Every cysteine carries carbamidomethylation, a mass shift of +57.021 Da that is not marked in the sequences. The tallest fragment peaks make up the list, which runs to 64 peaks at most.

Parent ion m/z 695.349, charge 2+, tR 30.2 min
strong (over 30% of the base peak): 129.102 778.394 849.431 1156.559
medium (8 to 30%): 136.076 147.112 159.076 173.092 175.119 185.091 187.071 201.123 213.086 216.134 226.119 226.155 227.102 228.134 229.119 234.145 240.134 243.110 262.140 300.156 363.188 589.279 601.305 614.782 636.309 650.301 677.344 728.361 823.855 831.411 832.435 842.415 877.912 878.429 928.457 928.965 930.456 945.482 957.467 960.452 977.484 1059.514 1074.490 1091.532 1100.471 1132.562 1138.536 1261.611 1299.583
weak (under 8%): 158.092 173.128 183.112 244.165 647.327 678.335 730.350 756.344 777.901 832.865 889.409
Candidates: {"KERPHS[Phospho]LVESK": "98%"}
Elemental formula: C56H97N18O21P
Intensity explained: 28%
Backbone bonds with an ion: 6 of 10
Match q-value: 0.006
Protein match: Protein ENTREP2 (Entrep2, Q6A044)
Protein positions: 450-460
Taxon: Mus musculus
Measured neutral mass: 1388.683 Da
Specificity: one end was not made by the enzyme
Residues the ladder does not order: R3-L7
Fragment annotation:
- y1-H2O, 129.102
- y1, 147.112
- y2-H2O, 216.134
- y2, 234.145
- b2-H2O, 240.134
- y3, 363.188
- b7, 928.457
- y9, 1132.562
- b9-H2O, 1138.536
- b9, 1156.559
- y10, 1261.611

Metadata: The specimen is from Mus musculus. Sample details: strain: C57; material: sensorimotor cortex homogenate; treatment: alpha-synuclein preformed fibrils; time: 3 months post-injection; extract: phosphopeptide enrichment (PolyMAC). Proteins were digested with trypsin. The fragmentation method was HCD, and the measurements were made on Orbitrap Fusion Lumos.